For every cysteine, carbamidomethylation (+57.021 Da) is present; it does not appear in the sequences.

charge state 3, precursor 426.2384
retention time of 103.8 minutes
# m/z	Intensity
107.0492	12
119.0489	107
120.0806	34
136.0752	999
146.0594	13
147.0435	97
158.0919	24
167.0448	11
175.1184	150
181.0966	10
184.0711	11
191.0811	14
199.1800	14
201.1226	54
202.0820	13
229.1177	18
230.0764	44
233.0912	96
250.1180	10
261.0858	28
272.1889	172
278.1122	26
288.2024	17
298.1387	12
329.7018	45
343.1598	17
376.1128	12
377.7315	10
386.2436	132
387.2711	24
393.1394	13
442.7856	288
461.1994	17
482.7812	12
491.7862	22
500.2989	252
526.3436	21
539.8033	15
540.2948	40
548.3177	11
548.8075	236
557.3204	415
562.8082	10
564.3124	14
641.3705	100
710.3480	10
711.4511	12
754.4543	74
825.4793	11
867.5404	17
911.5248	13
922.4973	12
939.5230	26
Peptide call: YNDLLDRVLR (confidence 99%)
Modified residues: none | Precursor mass error: -0.1 ppm | Intensity explained: 84% | Bonds covered: 9 of 9 | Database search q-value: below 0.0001 | Measured neutral mass: 1275.693 Da | Residues the ladder does not order: none
Matched peaks:
imm. Y 136.0752
y9(2+) 557.3204
y7(2+) 442.7856
y8(2+) 500.2989
y9-NH3(2+) 548.8075
y4(2+) 272.1889
y1 175.1184
y6(2+) 386.2436
y5-NH3 641.3705
y6-NH3 754.4543
int. DL-CO 201.1226
y5(2+) 329.7018
int. ND 230.0764
b2-NH3 261.0858
b2 278.1122
y1-NH3 158.0919
y3 387.2711
y8-NH3(2+) 491.7862
y4-NH3 526.3436
int. DL 229.1177
y7-NH3 867.5404
int. NDL 343.1598
y2 288.2024
b3 393.1394
int. ND-CO 202.0820
b3-NH3 376.1128
y9-H2O(2+) 548.3177
a2 250.1180
y6-NH3(2+) 377.7315

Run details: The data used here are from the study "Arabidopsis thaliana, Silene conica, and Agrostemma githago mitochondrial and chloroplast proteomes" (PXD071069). Experimental condition: organism: Arabidopsis thaliana; strain: Col-0; material: purified chloroplasts from rosette leaves; time: about 9 weeks after sowing; medium: potting mix, short day (10 h light); extract: PreOmics iST lysis, S-trap tryptic digest. The protease here was trypsin. Instrument used: Q Exactive HF. Fragmentation used: HCD.